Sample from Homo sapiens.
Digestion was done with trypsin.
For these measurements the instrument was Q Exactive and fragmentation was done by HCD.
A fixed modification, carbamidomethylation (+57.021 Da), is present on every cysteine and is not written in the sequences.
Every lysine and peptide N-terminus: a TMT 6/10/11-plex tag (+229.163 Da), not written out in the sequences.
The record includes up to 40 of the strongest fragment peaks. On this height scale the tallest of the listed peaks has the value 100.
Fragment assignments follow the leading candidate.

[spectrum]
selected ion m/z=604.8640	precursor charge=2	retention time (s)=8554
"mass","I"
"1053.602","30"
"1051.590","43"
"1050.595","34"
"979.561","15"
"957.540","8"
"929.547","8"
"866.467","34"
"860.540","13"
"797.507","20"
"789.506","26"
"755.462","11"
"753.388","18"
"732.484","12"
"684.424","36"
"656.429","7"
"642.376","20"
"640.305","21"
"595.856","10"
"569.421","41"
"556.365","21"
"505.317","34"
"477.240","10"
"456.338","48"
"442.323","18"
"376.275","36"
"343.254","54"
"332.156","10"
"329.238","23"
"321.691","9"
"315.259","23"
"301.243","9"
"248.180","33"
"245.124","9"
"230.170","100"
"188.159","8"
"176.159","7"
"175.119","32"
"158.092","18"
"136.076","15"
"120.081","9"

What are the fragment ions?
m/z 175.119: y1 +R
m/z 477.240: y5
m/z 640.305: y6 +Y
m/z 753.388: y7 +I
m/z 866.467: y8 +L
m/z 343.254: b1 +L
m/z 456.338: b2 +L
m/z 569.421: b3 +I
m/z 732.484: b4 +Y
m/z 789.506: b5 +G
m/z 860.540: b6 +A
m/z 158.092: y1-NH3
m/z 245.124: y2-NH3
m/z 332.156: y3-NH3
m/z 315.259: a1
m/z 595.856: p-H2O^2
m/z 136.076: imm. Y
m/z 230.170: intact tag

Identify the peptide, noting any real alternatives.
#1 LLIYGASSR | very strong, 99%

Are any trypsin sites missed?
Zero.

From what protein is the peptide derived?
Immunoglobulin kappa variable 3-20 (IGKV3-20, P01619), residues 67 to 75.

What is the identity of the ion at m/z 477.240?
Identity of m/z 477.240: y5 - the last 5 residues (GASSR), charge 1+.

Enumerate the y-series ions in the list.
y1, y5, y6, y7 and y8.